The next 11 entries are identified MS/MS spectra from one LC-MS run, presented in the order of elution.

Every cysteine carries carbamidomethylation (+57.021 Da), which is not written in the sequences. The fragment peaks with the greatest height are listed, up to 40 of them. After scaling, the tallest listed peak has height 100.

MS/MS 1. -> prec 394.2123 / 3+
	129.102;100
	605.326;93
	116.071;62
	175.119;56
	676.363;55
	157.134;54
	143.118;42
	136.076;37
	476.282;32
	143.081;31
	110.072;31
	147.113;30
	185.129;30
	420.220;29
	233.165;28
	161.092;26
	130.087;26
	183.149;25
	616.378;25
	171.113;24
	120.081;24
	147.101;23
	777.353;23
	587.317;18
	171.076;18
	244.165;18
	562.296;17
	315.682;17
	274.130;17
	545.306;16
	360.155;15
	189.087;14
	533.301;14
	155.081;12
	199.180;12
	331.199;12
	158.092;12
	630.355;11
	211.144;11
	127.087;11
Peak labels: y1 +K (147.113), y5 (605.326), b2 +ST (189.087), y1-H2O (129.102), y1-NH3 (130.087), y5-H2O (587.317), b2-H2O (171.076), a2 (161.092), internal PDF (360.155), Imm-F (120.081)
Call: STASTKPDFVK (strong)
Modifications: none
Monoisotopic mass: 1179.6136 Da
From protein: Flagellar associated protein (CHLRE_06g297200v5, A0A2K3DQN7)
Measured neutral mass: 1179.615 Da

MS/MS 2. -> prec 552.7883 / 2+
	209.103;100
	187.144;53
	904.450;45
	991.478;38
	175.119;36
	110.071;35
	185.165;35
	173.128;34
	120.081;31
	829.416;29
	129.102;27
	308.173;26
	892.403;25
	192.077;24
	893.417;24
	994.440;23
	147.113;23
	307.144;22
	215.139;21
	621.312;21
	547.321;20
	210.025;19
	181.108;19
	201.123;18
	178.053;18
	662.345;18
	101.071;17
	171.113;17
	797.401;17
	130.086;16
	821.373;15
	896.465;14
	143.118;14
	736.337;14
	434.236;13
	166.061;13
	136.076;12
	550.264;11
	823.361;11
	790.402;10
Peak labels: y1 +R (175.119), y4 +ATS (434.236), y5 +L (547.321), y6 +D (662.345), y8 +GA (790.402), y10 +GG (904.450), y11 +S (991.478), b2 +IS (201.123), y9-H2O (829.416), a2 (173.128)
Call: ISGGGADLATSR (very strong)
Modifications: none
Monoisotopic mass: 1103.5571 Da
From protein: 1,3-beta-glucan synthase (CHLRE_03g198200v5, A0A2K3DYT3)
Measured neutral mass: 1103.562 Da

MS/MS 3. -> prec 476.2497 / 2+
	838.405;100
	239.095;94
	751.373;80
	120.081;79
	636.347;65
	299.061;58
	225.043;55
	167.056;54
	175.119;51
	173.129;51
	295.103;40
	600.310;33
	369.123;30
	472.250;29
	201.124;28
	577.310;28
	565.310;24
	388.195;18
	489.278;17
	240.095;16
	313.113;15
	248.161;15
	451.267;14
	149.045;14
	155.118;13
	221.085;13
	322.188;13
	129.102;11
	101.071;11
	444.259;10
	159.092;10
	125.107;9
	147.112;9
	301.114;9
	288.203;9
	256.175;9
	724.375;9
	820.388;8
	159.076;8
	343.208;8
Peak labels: y1 +R (175.119), y2 +L (288.203), y3 +Y (451.267), y4 +N (565.310), y5 +A (636.347), y6 +D (751.373), y7 +S (838.405), b2 +LS (201.124), y7-H2O (820.388), a2 (173.129), internal DAN (301.114)
Call: LSDANYLR (very strong)
Modifications: none
Monoisotopic mass: 950.4821 Da
Measured neutral mass: 950.485 Da

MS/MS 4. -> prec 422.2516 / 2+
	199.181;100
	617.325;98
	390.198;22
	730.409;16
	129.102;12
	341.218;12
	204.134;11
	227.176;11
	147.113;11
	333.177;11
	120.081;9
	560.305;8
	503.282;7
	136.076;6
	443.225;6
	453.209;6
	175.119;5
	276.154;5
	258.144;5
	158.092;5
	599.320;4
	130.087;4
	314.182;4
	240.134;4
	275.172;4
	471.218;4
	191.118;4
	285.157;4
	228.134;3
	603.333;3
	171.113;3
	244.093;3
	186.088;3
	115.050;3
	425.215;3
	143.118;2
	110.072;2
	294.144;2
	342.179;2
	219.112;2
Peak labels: y1 +K (147.113), y2 +E (276.154), y3 +G (333.177), y4 +G (390.198), y5 +L (503.282), y6 +G (560.305), y7 +G (617.325), y8 +I (730.409), b2 +LI (227.176), b4 +GG (341.218), y1-H2O (129.102), y1-NH3 (130.087), y2-H2O (258.144), y7-H2O (599.320), a2 (199.181), internal GG (115.050), internal IG-CO (143.118), internal IG (171.113), internal IGG (228.134), internal GGE (244.093), internal GGLG (285.157)
Call: LIGGLGGEK (very strong)
Modifications: none
Monoisotopic mass: 842.4862 Da
Measured neutral mass: 842.489 Da

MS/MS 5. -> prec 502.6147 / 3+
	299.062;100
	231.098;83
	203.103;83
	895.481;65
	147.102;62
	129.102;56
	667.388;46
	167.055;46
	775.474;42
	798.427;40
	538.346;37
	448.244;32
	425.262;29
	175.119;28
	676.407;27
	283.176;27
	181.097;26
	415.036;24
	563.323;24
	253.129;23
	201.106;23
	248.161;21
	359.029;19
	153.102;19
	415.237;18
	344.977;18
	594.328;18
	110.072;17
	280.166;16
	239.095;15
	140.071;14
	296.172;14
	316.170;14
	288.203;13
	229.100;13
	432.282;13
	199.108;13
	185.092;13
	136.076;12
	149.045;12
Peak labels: y1 +R (175.119), y2 +L (288.203), y3 +H (425.262), y4 +L (538.346), y5 +E (667.388), y6 +M (798.427), y7 +P (895.481), y7²⁺ (448.244), b3-H2O (296.172), b6-NH3 (594.328), internal GKP (283.176), Imm-H (110.072)
Call: QGKPTVPMELHLR (very strong)
Modifications: none
Monoisotopic mass: 1504.8184 Da
From protein: Trichohyalin-plectin-homology domain-containing protein (CHLRE_02g078550v5, A0A2K3E0E3)
Measured neutral mass: 1504.822 Da

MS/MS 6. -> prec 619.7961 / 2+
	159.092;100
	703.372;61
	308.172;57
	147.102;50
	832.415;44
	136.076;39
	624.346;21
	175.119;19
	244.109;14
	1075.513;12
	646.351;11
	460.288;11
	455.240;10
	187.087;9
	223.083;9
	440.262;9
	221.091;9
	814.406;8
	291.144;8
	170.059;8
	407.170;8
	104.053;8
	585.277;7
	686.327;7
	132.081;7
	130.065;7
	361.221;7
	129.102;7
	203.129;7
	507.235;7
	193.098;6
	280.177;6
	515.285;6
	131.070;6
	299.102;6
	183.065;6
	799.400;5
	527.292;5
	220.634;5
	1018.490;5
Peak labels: y1 +R (175.119), y3 +SV (361.221), y4 +V (460.288), y6 +GE (646.351), y7 +G (703.372), y8 +E (832.415), y9 +W (1018.490), y10 +G (1075.513), b2 +YG (221.091), b3 +W (407.170), y8-H2O (814.406), a2 (193.098), internal GW (244.109), Imm-Y (136.076), Imm-W (159.092)
Call: YGWEGGEVSVR (very strong)
Modifications: none
Monoisotopic mass: 1237.5728 Da
From protein: Dynein axonemal heavy chain 7 (CHLRE_05g244250v5, A0A2K3DSC5)
Measured neutral mass: 1237.578 Da

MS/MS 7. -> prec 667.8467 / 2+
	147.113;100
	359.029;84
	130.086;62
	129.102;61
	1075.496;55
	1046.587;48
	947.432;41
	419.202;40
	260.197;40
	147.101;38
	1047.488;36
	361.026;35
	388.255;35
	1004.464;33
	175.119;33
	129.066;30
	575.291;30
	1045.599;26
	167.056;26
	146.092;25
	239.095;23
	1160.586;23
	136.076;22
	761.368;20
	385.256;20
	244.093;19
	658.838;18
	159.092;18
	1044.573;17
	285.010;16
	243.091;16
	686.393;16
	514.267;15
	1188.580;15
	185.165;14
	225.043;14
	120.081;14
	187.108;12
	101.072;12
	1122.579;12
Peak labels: y1 +K (147.113), y2 +I (260.197), y4 +GA (388.255), b3 +RFD (419.202), b5 +GV (575.291), b6 +W (761.368), b8 +AD (947.432), b9 +G (1004.464), b10 +A (1075.496), b11 +I (1188.580), y1-H2O (129.102), y1-NH3 (130.086), y11-H2O (1160.586), prec-H2O²⁺ (658.838), internal GA-CO (101.072), internal GA (129.066), internal ADG (244.093), Imm-F (120.081), Imm-W (159.092)
Call: RFDGVWADGAIK (very strong)
Modifications: none
Monoisotopic mass: 1333.6779 Da
From protein: MORN repeat-containing protein 3 (CHLRE_07g328350v5, A0A2K3DJP7)
Measured neutral mass: 1333.679 Da

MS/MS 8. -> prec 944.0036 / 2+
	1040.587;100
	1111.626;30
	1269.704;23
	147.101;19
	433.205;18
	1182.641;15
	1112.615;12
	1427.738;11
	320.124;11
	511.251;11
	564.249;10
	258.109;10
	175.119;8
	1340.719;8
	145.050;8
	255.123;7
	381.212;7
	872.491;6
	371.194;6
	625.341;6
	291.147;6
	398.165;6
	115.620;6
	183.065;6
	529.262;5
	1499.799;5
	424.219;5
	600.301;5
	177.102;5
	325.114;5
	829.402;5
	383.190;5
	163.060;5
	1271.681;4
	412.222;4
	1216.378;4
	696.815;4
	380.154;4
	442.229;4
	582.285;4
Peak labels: y1 +R (175.119), y10 (872.491), y12 +PA (1040.587), y13 +A (1111.626), y14 +A (1182.641), y15 +S (1269.704), y16 +A (1340.719), y17 +S (1427.738), b3-H2O (258.109), b4-H2O (371.194), b5-H2O (442.229), b6-H2O (529.262), b7-H2O (600.301), b10-H2O (829.402)
Call: STSIASASAAPAGGAVATAVAR (strong)
Modifications: none
Monoisotopic mass: 1885.9858 Da
From protein: Uncharacterized protein (CHLRE_06g275250v5, A0A2K3DNL9)
Measured neutral mass: 1885.993 Da

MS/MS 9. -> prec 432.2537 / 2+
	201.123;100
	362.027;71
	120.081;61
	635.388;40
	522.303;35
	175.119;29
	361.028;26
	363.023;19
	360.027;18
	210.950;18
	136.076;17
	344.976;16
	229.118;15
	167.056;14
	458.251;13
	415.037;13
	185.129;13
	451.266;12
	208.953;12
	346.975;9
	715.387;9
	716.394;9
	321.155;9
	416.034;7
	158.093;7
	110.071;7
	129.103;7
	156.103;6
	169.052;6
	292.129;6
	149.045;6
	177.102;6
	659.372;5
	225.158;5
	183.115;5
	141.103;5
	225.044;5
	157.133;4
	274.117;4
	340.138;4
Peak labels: y1 +R (175.119), y3 +LY (451.266), y4 +A (522.303), y5 +I (635.388), b2 +DI (229.118), y1-NH3 (158.093), y2-NH3 (321.155), a2 (201.123), Imm-Y (136.076)
Call: DIIALYR (strong)
Modifications: none
Monoisotopic mass: 862.4913 Da
From protein: Uncharacterized protein (CHLRE_06g275950v5, A0A2K3DNN1)
Measured neutral mass: 862.493 Da

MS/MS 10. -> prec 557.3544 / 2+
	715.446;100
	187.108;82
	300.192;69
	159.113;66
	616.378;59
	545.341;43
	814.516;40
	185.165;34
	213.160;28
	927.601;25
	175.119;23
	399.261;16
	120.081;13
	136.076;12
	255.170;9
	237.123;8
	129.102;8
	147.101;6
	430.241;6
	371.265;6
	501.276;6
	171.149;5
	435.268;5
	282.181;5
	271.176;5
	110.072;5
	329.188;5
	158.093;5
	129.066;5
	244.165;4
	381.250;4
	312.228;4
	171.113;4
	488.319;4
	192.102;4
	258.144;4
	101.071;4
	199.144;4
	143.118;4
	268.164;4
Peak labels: y1 +R (175.119), y4 +SLL (488.319), y5 +G (545.341), y6 +A (616.378), y7 +V (715.446), y8 +V (814.516), y9 +L (927.601), b2 +SV (187.108), b3 +L (300.192), b4 +V (399.261), y1-NH3 (158.093), y2-NH3 (271.176), b3-H2O (282.181), b4-H2O (381.250), a2 (159.113), a4 (371.265), internal AG-CO (101.071), internal AG (129.066), internal VA-CO (143.118), internal VA (171.113), internal VV-CO (171.149), internal VL-CO (185.165), internal VV (199.144), internal VL (213.160), internal GSL (258.144), internal VLV (312.228)
Call: SVLVVAGSLLR (very strong)
Modifications: none
Monoisotopic mass: 1112.6917 Da
Measured neutral mass: 1112.694 Da

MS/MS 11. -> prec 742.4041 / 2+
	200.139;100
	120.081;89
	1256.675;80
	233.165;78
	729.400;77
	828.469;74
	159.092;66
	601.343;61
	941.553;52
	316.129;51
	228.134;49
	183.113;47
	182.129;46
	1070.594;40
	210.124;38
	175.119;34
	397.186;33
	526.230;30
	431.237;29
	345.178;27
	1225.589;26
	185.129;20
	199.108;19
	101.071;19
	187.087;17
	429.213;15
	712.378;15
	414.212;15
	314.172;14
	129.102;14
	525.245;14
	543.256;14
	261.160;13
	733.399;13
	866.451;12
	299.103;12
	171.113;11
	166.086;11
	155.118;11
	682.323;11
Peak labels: y1 +R (175.119), y4 +GAQ (431.237), y6 +GL (601.343), y7 +Q (729.400), y8 +V (828.469), y9 +L (941.553), y10 +E (1070.594), y11 +W (1256.675), b2 +QV (228.134), b3 +W (414.212), b4 +E (543.256), y7-NH3 (712.378), b2-H2O (210.124), b3-NH3 (397.186), b4-H2O (525.245), b4-NH3 (526.230), a1 (101.071), a2 (200.139), prec-H2O²⁺ (733.399), internal GL (171.113), internal WE (316.129), internal WEL (429.213), Imm-W (159.092)
Call: QVWELVQGLGAQR (very strong)
Modifications: none
Monoisotopic mass: 1482.7943 Da
From protein: Nephrocystin 3-like N-terminal domain-containing protein (CHLRE_01g039500v5, A0A2K3E799)
Measured neutral mass: 1482.794 Da

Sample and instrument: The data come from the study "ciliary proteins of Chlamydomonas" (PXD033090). Biological source: Chlamydomonas reinhardtii. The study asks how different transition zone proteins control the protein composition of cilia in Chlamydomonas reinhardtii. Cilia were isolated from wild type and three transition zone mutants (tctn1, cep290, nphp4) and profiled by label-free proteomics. Conditions of this sample: strain: 21gr (CC-1690, mt+); genotype: wild type; material: cilia. The proteins underwent trypsin digestion. MS2 spectra: HCD, acquired on Q Exactive HF.